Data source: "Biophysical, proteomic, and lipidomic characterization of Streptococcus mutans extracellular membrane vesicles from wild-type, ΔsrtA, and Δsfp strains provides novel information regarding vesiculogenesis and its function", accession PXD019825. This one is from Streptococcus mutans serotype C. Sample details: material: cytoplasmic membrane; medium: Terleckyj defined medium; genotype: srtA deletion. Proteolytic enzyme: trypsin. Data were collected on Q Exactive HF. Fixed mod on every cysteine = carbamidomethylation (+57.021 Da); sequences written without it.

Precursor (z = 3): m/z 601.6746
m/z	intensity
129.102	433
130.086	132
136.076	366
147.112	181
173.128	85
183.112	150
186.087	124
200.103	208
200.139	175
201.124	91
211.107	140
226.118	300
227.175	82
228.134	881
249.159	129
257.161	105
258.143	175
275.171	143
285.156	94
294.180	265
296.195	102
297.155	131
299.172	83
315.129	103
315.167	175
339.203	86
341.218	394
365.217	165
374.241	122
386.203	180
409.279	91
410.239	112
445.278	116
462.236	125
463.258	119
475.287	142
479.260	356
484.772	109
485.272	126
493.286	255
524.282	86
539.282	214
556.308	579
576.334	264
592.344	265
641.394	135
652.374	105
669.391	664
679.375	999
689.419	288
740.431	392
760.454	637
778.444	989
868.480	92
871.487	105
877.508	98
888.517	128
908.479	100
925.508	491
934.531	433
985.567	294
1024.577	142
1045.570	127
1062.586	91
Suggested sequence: INILYSNPQALTTVQK
Est. probability: 0.99
PTMs: none; Theoretical neutral mass: 1801.9938 Da; Error: +4.5 ppm; Intensity explained: 39%; Backbone bonds with an ion: 11 of 15; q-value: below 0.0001; Protein: ABC transporter permease (IGS65_003030, A0AAX1K451); Protein's organism: Streptococcus mutans; Precursor neutral mass: 1802.002 Da
Peak identities: 129.10 -> y1-H2O, 130.09 -> y1-NH3, 136.08 -> immonium Y, 147.11 -> y1, 200.14 -> a2, 211.11 -> b2-NH3, 228.13 -> b2, 257.16 -> y2-H2O, 258.14 -> y2-NH3, 275.17 -> y2, 297.16 -> internal PQA, 341.22 -> b3, 374.24 -> y3, 410.24 -> internal PQAL, 475.29 -> y4, 484.77 -> y9-NH3++, 485.27 -> y9-NH3++ isotope, 493.29 -> y9++, 576.33 -> y5, 689.42 -> y6, 760.45 -> y7, 871.49 -> y8-NH3, 888.52 -> y8, 985.57 -> y9
Further peaks fit a co-eluting peptide: KLDAQIAQGVVSINAFK/3 at m/z 601.34, with 294.18 -> y2, 365.22 -> y3, 479.26 -> y4, 556.31 -> b5, 592.34 -> y5, 669.39 -> b6, 679.38 -> y6, 740.43 -> b7, 778.44 -> y7, 877.51 -> y8, 925.51 -> b9, 934.53 -> y9, 1024.58 -> b10, 1062.59 -> y10